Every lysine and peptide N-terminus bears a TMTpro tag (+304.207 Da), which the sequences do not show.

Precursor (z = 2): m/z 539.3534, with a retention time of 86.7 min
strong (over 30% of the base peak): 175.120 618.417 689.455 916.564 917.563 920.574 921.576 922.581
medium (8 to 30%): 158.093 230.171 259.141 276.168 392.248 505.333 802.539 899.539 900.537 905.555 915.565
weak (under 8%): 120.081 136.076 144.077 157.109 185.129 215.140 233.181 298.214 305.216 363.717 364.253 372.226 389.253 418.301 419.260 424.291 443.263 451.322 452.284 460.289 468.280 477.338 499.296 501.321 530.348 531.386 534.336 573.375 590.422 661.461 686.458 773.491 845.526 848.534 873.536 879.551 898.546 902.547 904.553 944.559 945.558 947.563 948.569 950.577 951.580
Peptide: SLLALTR
How sure: outside chance
Other candidates: SLLAITR (outside chance); SLIALTR (outside chance)
Mass alone cannot separate the I and L versions.
Peak annotations (first sequence): [(157.109, "y1-H2O"), (158.093, "y1-NH3"), (175.120, "y1"), (259.141, "y2-NH3"), (276.168, "y2"), (298.214, "internal LLA"), (305.216, "intact tag"), (364.253, "a1"), (372.226, "y3-NH3"), (389.253, "y3"), (392.248, "b1"), (443.263, "y4-NH3"), (460.289, "y4"), (477.338, "a2"), (505.333, "b2"), (530.348, "prec-H2O^2"), (573.375, "y5"), (590.422, "a3"), (618.417, "b3"), (661.461, "a4"), (686.458, "y6"), (689.455, "b4"), (802.539, "b5")]

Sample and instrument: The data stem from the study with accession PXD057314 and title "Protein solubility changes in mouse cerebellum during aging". Sample origin: Mus musculus. The study examines how protein solubility in mouse cerebellum changes with age, profiling soluble and insoluble (insolubilome) tissue fractions. Samples were pooled in one 18-plex TMT set, and each run is one basic pH reverse phase fraction of that pooled mix. Recorded for this sample: run type: fraction series; material: cerebellum; fraction: 20. Peptides were generated by digestion with trypsin. Instrument and fragmentation method: Orbitrap Exploris 480, HCD.